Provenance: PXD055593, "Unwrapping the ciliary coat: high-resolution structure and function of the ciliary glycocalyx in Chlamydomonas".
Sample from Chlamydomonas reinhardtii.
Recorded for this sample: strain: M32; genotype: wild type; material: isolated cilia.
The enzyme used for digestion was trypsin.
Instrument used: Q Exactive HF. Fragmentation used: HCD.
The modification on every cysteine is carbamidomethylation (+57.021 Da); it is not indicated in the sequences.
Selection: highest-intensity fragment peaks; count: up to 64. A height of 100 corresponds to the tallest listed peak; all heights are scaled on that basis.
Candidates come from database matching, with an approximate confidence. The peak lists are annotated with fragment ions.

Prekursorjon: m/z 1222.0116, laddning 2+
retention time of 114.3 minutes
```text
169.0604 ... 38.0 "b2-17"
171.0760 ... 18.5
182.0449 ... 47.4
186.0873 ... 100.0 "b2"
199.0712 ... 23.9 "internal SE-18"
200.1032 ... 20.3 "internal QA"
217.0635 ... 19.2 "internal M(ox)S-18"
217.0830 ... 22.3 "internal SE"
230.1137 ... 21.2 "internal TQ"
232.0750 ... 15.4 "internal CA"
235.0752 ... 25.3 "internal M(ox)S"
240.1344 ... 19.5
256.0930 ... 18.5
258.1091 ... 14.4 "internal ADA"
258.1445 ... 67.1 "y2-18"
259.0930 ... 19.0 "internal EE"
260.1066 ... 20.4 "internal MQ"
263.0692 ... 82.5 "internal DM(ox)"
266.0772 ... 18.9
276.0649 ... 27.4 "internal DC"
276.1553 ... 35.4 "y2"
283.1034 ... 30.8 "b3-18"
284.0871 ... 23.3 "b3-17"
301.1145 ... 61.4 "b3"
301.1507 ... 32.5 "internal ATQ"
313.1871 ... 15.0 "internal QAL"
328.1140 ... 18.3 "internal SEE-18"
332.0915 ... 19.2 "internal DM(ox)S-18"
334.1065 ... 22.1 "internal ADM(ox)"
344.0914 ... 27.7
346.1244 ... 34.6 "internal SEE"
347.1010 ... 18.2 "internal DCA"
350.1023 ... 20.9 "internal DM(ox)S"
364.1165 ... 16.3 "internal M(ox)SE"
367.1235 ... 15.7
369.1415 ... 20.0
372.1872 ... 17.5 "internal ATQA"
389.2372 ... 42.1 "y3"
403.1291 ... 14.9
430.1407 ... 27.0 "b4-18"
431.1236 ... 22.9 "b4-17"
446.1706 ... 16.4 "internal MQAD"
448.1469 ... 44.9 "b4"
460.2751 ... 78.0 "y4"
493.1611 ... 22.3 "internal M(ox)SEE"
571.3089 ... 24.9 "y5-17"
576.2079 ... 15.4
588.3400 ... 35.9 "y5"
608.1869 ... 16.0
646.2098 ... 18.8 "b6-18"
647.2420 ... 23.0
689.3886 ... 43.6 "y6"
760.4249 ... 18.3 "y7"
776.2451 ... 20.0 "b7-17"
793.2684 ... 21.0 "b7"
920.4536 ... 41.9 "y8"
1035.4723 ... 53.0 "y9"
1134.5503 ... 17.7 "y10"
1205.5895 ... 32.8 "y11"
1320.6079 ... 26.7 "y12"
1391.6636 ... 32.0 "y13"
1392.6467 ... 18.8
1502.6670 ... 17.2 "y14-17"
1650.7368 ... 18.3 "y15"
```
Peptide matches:
1. NADM(ox)SEEMQADAVDCATQALEK: 99%
PTMs: oxidation on M4 | Monoisotopic mass: 2441.9985 Da | Cleavages seen: 16 of 21 | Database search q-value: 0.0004 | Protein match: Dynein 8 kDa light chain, flagellar outer arm (Q39580) | Position in protein: 12-33 | Residues whose order the peaks leave open: N1-A2, S5-E7, M8-Q9, E21-K22